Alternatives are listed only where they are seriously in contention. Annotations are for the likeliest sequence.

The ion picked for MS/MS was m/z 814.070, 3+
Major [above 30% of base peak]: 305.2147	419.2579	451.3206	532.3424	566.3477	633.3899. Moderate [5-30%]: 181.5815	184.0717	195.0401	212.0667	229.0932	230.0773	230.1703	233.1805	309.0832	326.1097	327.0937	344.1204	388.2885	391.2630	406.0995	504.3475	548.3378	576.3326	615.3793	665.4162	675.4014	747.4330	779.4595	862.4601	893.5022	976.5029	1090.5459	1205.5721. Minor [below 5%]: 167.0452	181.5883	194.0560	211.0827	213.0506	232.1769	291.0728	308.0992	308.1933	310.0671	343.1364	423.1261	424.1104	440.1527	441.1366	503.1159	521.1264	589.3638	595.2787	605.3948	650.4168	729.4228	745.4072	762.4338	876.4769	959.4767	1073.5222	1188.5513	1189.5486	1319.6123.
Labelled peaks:
y1 +K[+304.2071]	451.3206
y2 +D	566.3477
y3 +V	665.4162
y4 +N	779.4595
y5 +N	893.5022
b1 +[+304.2071]-N	419.2579
b2 +I	532.3424
b3 +T	633.3899
b4 +N	747.4330
b5 +D	862.4601
b6 +N	976.5029
b7 +N	1090.5459
b8 +D	1205.5721
b9 +N	1319.6123
y2-H2O	548.3378
y4-NH3	762.4338
y5-NH3	876.4769
b3-H2O	615.3793
b4-H2O	729.4228
b6-NH3	959.4767
b7-NH3	1073.5222
b8-NH3	1188.5513
a1	391.2630
a2	504.3475
a3	605.3948
int. NN	229.0932
int. ND	230.0773
int. NNN	343.1364
int. NDN	344.1204
intact tag	305.2147
b8-NH3 isotope	1189.5486
Candidates:
  [+304.2071]-NITNDNNDNNNNNVDK[+304.2071] | 99%
Formula: C85[13C]14H160N28[15N]4O39; Theoretical neutral mass: 2439.1872 Da; Intensity explained: 75%; Cleavages seen: 14 of 15; From protein: histone acetyltransferase (PF3D7_0823300, Q8IB67); Residues: 927-942; Species: Plasmodium falciparum; Order taken from the database: none

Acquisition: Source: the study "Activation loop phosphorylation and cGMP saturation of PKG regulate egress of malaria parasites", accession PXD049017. The sample is from Plasmodium falciparum 3D7. Experimental condition: strain: 3D7; material: schizonts; treatment: compound 2 for 2 h then washout for 15 min; extract: phosphopeptides (SMOAC TiO2 and Fe-NTA), high pH reversed-phase fraction; tmt mix: PKG-GFP control, pkg T695A and pkg T695E lines (rapamycin treated), 3 biological x 2 technical replicates; fraction: 4. Proteins were subjected to digestion with trypsin. Mass spectrometer Orbitrap Eclipse, fragmentation HCD.